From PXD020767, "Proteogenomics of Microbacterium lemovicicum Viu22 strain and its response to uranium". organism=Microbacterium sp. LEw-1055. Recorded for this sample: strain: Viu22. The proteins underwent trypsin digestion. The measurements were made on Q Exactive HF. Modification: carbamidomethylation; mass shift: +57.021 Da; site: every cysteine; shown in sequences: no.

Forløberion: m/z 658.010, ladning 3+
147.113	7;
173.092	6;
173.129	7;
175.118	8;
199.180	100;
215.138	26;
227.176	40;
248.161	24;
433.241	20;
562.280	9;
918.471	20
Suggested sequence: LLAESIVRFDEHEGQTK (0.90)
PTMs: none; Formula: C86H138N24O29; Calculated monoisotopic mass: 1971.0062 Da; Matched intensity: 75%; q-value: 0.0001
Peak assignments: 147.113 y1 +K, 248.161 y2 +T, 433.241 y4 +GQ, 562.280 y5 +E, 227.176 b2 +LL, 199.180 a2